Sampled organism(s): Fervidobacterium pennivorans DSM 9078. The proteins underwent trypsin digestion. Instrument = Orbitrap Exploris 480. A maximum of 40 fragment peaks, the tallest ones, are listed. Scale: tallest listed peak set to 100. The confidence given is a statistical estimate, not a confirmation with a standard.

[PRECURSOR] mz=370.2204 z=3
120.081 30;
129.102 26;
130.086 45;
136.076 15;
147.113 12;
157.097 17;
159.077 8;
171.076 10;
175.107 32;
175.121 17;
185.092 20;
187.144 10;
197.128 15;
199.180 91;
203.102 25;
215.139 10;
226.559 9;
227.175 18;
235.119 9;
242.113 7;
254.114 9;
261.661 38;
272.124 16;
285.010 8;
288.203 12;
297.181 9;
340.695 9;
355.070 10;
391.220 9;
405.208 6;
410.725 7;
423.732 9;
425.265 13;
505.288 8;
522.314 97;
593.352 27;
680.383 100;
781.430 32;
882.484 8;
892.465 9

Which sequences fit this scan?
LLTTSAPHLR (almost certain)

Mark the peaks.
y1 175.121
y2 288.203
y3 425.265
y4 522.314
y4^2 261.661
y5 593.352
y5^2 297.181
y6 680.383
y6^2 340.695
y7 781.430
y7^2 391.220
y8 882.484
b2 227.175
y4-NH3 505.288
a2 199.180
int SA 159.077
int TT-CO 175.107
int TT-H2O 185.092
int LT-CO 187.144
int LT-H2O 197.128
int TT 203.102
int LT 215.139
int PH 235.119

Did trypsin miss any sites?
Missed cleavages: none.

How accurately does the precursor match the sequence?
Calculation gives m/z 370.2206, hence an error of -0.6 ppm.